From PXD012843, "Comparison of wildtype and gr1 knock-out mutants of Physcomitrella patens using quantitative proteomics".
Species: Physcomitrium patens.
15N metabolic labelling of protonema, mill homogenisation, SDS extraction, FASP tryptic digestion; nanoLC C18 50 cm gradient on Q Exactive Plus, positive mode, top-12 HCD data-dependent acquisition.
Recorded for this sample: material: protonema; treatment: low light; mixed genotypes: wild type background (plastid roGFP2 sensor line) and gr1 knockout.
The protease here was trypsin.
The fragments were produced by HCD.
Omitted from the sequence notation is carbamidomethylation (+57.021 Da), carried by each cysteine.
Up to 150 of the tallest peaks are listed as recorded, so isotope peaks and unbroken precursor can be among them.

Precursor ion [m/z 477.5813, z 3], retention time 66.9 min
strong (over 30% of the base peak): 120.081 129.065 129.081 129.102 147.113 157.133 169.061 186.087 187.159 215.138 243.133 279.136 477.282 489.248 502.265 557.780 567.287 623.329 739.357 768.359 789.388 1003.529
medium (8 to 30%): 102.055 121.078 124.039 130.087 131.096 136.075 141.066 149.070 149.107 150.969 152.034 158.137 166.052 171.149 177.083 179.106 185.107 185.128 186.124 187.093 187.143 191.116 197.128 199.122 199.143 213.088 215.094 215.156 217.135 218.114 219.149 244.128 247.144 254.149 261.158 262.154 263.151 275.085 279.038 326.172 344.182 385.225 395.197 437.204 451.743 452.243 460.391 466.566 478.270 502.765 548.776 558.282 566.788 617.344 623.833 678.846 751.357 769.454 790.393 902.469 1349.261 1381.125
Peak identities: 147.113: y1 | 489.248: y5 | 617.344: y6 | 789.388: y8 | 395.197: y8 2+ | 902.469: y9 | 451.743: y9 2+ | 1003.529: y10 | 502.265: y10 2+ | 566.788: y11 2+ | 623.329: y12 2+ | 186.087: b2 | 548.776: b11 2+ | 129.102: y1-H2O | 130.087: y1-NH3 | 557.780: y11-H2O 2+ | 678.846: y13-NH3 2+ | 169.061: b2-NH3 | 326.172: int(IET-H2O) | 344.182: int(IET) | 102.055: Imm-E | 187.093: b2 isotope | 452.243: y9 2+ isotope | 502.765: y10 2+ isotope | 558.282: y11-H2O 2+ isotope | 567.287: y11 2+ isotope | 623.833: y12 2+ isotope | 790.393: y8 isotope
Candidates: {"GQIETLGDKPGGMK": 0.99}
Modifications: none; Chemical formula: C60H103N17O21S; Theoretical neutral mass: 1429.7235 Da; Error: -1.0 ppm; Explained intensity: 41%; Cleavages seen: 9 of 13; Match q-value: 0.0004; Source protein: Elongation factor G, chloroplastic (LOC112289622, A0A2K1JQF3); Protein positions: 718-731; Neutral mass: 1429.722 Da; Order not fixed by the main ion series: G1-Q2, G7-D8, P10-G11, G12-M13